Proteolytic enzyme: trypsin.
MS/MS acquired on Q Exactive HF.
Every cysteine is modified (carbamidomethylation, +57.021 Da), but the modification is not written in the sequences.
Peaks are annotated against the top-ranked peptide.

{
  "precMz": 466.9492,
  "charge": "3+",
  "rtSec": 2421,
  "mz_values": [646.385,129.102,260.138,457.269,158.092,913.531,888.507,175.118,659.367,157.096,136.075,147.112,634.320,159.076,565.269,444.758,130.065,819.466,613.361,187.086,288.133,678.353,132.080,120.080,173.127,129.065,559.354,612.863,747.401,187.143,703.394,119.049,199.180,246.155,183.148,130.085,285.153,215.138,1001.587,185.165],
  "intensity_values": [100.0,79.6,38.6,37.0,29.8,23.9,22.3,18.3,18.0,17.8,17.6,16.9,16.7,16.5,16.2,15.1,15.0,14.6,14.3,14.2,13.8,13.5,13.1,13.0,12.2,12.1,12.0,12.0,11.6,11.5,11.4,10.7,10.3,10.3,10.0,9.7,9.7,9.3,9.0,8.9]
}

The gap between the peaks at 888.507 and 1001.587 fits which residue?
Gap of 113.080 observed, consistent with residue mass 113.084 for leucine or isoleucine (L/I).

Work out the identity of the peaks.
{"175.118": "y1 +R", "659.367": "y5", "888.507": "y7 +TK", "444.758": "y7 2+", "1001.587": "y8 +I", "157.096": "b2 +GV", "285.153": "b3 +Q", "612.863": "b11 2+", "158.092": "y1-NH3", "613.361": "y10-NH3 2+", "129.102": "a2"}

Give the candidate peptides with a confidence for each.
GVQLITKEELIR (99%)